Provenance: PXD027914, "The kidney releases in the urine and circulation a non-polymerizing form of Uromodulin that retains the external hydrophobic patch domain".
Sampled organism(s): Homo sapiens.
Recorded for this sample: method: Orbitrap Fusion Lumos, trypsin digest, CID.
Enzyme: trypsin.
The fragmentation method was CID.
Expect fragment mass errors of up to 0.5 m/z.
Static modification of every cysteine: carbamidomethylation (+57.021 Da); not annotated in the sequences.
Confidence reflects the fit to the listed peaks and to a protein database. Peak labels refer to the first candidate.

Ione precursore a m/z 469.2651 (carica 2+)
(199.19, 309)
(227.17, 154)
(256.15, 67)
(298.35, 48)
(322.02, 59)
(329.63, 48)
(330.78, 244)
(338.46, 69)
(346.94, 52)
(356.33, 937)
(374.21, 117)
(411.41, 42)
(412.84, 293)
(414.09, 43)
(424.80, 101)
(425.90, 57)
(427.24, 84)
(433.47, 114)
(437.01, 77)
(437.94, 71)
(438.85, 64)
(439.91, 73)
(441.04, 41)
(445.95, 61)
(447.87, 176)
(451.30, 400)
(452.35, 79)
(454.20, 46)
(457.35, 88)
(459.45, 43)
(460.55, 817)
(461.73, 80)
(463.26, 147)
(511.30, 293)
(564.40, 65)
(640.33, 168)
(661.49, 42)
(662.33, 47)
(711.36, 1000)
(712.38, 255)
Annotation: 199.19 (a2) | 227.17 (b2) | 256.15 (y4^2+) | 298.35 (b3) | 356.33 (y6^2+) | 374.21 (y3) | 412.84 (y7^2+) | 427.24 (b4) | 460.55 (precursor-18^2+) | 511.30 (y4) | 564.40 (b5) | 640.33 (y5) | 711.36 (y6) | 712.38 (y6 iso1)
Likeliest peptide: LIAEHQAR (0.99)
Elemental formula: C40H68N14O12
Calculated monoisotopic mass: 936.5141 Da
Precursor mass error: +1.6 ppm
Share of listed intensity explained: 66%
Bond coverage: 5 of 7
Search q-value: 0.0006
Protein match: Tryptophan--tRNA ligase, cytoplasmic (WARS1, P23381)
Residues: 441-448
Taxon: Homo sapiens
Precursor neutral mass: 936.516 Da
Termini: one end was not made by the enzyme
Order not fixed by the main ion series: Q6-R8